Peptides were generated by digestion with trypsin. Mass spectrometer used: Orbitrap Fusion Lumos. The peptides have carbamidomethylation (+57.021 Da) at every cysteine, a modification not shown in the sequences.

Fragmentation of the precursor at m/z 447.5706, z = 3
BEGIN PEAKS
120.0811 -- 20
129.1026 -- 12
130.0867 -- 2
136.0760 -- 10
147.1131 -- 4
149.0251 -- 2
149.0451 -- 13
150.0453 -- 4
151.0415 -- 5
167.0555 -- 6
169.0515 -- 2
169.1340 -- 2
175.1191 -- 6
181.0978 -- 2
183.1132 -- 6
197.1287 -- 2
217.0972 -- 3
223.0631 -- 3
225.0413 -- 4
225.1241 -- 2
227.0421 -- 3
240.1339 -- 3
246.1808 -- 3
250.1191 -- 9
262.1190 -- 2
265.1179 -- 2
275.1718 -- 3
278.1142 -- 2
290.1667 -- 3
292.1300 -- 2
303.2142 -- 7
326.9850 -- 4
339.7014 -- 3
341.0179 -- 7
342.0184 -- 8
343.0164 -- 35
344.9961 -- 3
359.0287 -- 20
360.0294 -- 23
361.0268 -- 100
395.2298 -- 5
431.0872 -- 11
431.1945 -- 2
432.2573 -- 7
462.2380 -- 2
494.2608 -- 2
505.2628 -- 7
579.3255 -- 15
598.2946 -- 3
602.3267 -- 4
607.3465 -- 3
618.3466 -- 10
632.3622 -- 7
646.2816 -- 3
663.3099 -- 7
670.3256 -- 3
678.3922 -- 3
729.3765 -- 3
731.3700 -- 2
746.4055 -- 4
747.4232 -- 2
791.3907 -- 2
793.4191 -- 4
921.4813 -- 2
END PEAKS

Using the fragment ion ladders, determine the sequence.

Precursor: m/z 447.5706; charge: 3+; neutral mass: 1339.690 Da.

Take water plus a proton (19.018) as the start and read the y series from the C-terminus:
y1 175.1191: +156.1013 = R
y2 303.2142: +128.0951 = K
y3 432.2573: +129.0431 = E
y4 579.3255: +147.0682 = F
y5 678.3922: +99.0667 = V
y6 793.4191: +115.0269 = D
y7 921.4813: +128.0622 = Q
Remainder from the last y ion to MH+: 419.22 = residues not identified by this step

Sequence with mass gaps: [419.22]QDVFEKR.

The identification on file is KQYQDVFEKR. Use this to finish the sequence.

Gap 419.22 -> KQY (419.217)
Calculated mass 1339.688 Da; observed 1339.690 Da.

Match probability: 0.99
Fragment annotation:
mz,ion
120.0811,b2-H2O²⁺
579.3255,y4
136.0760,Imm-Y
663.3099,b5
303.2142,y2
432.2573,y3
175.1191,y1
793.4191,y6
646.2816,b5-NH3
290.1667,y4²⁺
678.3922,y5
339.7014,y5²⁺
598.2946,y9-NH3²⁺
240.1339,b2-NH3
921.4813,y7